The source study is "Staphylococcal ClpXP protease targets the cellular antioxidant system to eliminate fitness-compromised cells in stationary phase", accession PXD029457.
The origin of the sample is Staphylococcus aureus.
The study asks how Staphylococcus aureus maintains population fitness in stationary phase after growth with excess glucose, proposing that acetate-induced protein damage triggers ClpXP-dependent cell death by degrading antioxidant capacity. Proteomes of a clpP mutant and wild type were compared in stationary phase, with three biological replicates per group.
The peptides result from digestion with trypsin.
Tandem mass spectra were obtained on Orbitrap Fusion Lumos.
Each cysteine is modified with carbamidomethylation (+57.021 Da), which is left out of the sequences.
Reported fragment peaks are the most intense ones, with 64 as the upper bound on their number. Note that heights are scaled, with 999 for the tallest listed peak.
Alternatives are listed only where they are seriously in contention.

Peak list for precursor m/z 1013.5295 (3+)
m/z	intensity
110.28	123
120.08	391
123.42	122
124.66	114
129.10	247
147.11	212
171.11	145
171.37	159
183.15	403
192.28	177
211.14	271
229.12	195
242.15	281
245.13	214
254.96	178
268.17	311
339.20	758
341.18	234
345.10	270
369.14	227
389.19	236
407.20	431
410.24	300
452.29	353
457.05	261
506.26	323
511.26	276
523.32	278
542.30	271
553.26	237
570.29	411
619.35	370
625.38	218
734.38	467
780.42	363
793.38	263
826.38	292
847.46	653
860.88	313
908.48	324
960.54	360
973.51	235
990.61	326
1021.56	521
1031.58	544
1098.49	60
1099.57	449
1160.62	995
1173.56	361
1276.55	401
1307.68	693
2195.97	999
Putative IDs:
#1 LQANAAPIQLPIGAEDEFEAIIDLVEMK 90%
Monoisotopic mass: 3037.5682 Da | Mass error: -0.5 ppm | Cleavages seen: 11 of 27 | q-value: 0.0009 | Observed mass: 3037.567 Da | Order not fixed by the main ion series: L1-Q2, A3-E17, E26-M27
Peak labels:
120.08: immonium F
129.10: y1-H2O
147.11: y1
242.15: b2
268.17: PIG internal
339.20: PIQ internal
389.19: y3-H2O
407.20: y3
410.24: APIQ internal
452.29: PIQL internal
506.26: y4
619.35: y5
734.38: y6
847.46: y7
960.54: y8
1031.58: y9
1160.62: y10
1307.68: y11